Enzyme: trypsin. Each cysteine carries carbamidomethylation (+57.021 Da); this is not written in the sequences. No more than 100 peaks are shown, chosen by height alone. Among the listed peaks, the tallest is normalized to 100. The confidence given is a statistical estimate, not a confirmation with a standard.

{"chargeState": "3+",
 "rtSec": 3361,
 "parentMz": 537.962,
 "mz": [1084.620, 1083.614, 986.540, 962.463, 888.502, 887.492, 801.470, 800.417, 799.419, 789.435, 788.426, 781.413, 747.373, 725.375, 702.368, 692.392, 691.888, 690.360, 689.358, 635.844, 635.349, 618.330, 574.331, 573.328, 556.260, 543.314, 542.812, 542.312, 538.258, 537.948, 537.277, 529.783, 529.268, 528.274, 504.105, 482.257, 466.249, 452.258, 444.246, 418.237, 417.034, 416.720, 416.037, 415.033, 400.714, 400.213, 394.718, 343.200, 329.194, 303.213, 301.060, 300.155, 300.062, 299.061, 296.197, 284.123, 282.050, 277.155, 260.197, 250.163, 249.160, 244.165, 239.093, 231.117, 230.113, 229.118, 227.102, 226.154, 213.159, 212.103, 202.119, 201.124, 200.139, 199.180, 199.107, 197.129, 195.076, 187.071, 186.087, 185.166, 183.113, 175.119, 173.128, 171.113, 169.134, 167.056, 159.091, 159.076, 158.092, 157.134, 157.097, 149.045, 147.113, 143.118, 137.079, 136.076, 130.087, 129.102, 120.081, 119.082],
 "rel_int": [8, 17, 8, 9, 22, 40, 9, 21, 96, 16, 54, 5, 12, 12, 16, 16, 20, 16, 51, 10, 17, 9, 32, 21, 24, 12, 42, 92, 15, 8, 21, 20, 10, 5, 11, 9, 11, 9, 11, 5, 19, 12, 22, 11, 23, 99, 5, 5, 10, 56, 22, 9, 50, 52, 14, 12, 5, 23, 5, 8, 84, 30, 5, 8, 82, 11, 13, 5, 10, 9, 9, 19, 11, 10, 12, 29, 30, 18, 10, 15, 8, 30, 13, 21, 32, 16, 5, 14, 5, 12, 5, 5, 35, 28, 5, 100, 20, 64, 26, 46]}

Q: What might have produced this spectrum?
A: TQLGEPVVVDGVDKR
Confidence in the match: 99%

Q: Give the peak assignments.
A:
y1-NH3	158.092
y1	175.119
a2	202.119
b2-H2O	212.103
b2	230.113
b2 M+1	231.117
int GEP	284.123
int PVV	296.197
int LGE	300.155
y2	303.213
b3	343.200
y7++	394.718
b4	400.213
y3	418.237
y8++	444.246
b5	529.268
y10++	542.312
y10++ M+1	542.812
y10++ M+2	543.314
y5	574.331
y12++	635.349
y6	689.358
y6 M+1	690.360
y13++	691.888
y13++ M+1	692.392
b7	725.375
y7	788.426
y7 M+1	789.435
y8	887.492
y8 M+1	888.502
y10	1083.614
y10 M+1	1084.620

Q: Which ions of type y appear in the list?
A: y1, y2, y3, y5, y6, y7, y8, y10, y12 and y13.